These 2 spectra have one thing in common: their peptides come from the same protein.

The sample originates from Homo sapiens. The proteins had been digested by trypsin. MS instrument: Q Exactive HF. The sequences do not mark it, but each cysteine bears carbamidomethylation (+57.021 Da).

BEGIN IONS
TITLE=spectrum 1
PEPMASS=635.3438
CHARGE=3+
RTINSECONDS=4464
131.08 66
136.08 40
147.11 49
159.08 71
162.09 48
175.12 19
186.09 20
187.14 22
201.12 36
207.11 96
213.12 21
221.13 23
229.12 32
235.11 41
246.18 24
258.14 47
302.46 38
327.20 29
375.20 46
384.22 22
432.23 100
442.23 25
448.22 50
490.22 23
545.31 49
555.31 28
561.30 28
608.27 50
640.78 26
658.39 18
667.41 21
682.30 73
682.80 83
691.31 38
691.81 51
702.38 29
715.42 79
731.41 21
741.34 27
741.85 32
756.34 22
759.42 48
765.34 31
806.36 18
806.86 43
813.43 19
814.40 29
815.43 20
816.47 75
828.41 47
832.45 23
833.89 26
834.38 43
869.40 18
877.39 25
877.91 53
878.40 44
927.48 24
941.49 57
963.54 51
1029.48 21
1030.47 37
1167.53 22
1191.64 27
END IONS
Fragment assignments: 131.08 is a(2), 147.11 is y(1), 159.08 is b(2), 258.14 is b(3), 327.20 is PTK internal, 375.20 is y(3), 432.23 is y(4), 442.23 is PTKD internal, 545.31 is y(5), 555.31 is PTKDI internal, 658.39 is y(6), 702.38 is y(13)-NH3++, 715.42 is y(7), 759.42 is y(14)++, 815.43 is y(15)-NH3++, 816.47 is y(8), 828.41 is b(8), 941.49 is b(9), 963.54 is y(9), 1191.64 is y(11)
Hits:
1. SAVEPTKDIFTGLIGPMK 99%

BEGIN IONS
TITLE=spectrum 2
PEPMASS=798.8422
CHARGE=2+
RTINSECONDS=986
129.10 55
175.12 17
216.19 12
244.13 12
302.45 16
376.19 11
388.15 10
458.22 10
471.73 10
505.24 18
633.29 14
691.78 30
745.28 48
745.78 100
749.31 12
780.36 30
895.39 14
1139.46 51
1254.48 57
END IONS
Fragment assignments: 175.12 is y(1), 244.13 is DK internal, 376.19 is y(3), 458.22 is b(4), 505.24 is y(4), 633.29 is y(5), 691.78 is y(11)++, 749.31 is y(12)++, 780.36 is y(6), 895.39 is y(7), 1139.46 is y(9), 1254.48 is y(10)
Hits:
1. VDKDN(deam)EDFQESNR 95%

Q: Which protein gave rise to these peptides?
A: Ceruloplasmin (CP, P00450).

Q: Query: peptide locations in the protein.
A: VDKDNEDFQESNR (246-258), SAVEPTKDIFTGLIGPMK (541-558).

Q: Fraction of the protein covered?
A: A total of 31 of 1065 residues (3%).